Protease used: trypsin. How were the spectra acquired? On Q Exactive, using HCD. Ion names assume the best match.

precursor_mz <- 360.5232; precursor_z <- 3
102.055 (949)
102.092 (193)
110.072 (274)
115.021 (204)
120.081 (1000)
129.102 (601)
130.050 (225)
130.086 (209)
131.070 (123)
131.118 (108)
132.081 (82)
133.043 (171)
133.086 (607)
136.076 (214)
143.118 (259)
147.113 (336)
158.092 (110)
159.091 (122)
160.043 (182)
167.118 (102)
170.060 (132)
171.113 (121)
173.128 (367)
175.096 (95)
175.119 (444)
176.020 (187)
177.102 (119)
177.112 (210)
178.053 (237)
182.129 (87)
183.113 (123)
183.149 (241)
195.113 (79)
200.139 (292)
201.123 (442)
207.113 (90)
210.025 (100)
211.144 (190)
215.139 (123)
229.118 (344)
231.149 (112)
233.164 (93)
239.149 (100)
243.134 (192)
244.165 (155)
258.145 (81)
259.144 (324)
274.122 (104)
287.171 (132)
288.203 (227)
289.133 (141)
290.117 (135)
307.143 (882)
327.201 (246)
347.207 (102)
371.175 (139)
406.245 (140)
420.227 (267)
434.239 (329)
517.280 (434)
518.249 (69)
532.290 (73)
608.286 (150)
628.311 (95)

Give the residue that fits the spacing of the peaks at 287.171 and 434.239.
A gap of 147.068 fits phenylalanine (F), residue mass 147.068.

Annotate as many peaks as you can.
147.113 y1+ +K; 307.143 y2+ +C(+57.02); 420.227 y3+ +L; 517.280 y4+ +P; 259.144 y4++; 200.139 b2+ +KA; 287.171 b3+ +S; 434.239 b4+ +F; 129.102 y1-H2O+; 130.086 y1-NH3+; 289.133 y2-H2O+; 290.117 y2-NH3+; 628.311 y5-H2O+; 182.129 b2-H2O+; 183.113 b2-NH3+; 406.245 a4+; 371.175 int(PLC(+57.02)); 102.055 imm(E); 120.081 imm(F); 133.043 imm(C(cam))

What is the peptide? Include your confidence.
KASFEPLC(+57.02)K
Confidence: 99%